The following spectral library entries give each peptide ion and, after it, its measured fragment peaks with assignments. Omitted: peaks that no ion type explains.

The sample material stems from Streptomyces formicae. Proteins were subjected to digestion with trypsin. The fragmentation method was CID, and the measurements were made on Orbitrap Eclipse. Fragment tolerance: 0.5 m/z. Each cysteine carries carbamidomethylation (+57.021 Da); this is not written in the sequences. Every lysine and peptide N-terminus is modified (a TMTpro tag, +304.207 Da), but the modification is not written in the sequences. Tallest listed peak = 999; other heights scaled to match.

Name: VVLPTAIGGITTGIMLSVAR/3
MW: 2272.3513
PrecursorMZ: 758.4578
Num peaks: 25
345.2 300 y3
432.3 944 y4
545.4 318 y5
546.4 117 y5 isotope
613.4 597 b10++
616.4 211 b3
655.0 264 b11-H2O++
663.9 519 b11++
676.4 446 y6
677.3 147 y6 isotope
705.4 999 b12-H2O++
714.5 251 b12++
730.5 250 y15++
734.1 569 b13-H2O++
789.6 319 y7
799.5 805 b14++
846.5 839 y8
847.5 150 y8 isotope
921.5 783 b16++
947.6 362 y9
948.6 117 y9 isotope
965.5 726 b17++
1048.5 409 y10
1049.6 207 y10 isotope
1050.2 183 b19++
Confidence in the match: 99%

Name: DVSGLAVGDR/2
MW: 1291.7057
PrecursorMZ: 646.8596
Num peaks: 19
330.1 94 y3-NH3
420.3 541 b1
421.3 42 b1 isotope
429.2 101 y4-NH3
517.3 67 y5
519.3 137 b2
638.0 710 precursor-H2O++
663.3 84 b4
687.3 64 y7
774.4 202 y8
775.4 33 y8 isotope
776.4 193 b5
847.5 323 b6
873.5 874 y9
874.5 130 y9 isotope
946.5 365 b7
1003.6 84 b8
1118.6 999 b9
1119.5 184 b9 isotope
Confidence in the match: 99%

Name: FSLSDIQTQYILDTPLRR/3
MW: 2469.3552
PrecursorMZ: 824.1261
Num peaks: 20
321.7 575 y5++
452.3 108 b1
524.3 44 y4-NH3
539.3 47 b2
642.3 263 y5
652.3 80 b3
809.4 999 y13++
853.6 160 y7-NH3
854.4 758 b5
855.5 391 b5 isotope
870.6 68 y7
967.5 246 b6
968.5 74 b6 isotope
1010.5 209 y17++
1095.6 126 b7
1096.7 92 b7 isotope
1149.1 559 b17++
1324.7 75 b9
1487.8 45 b10
1828.9 165 b13
Confidence in the match: 99%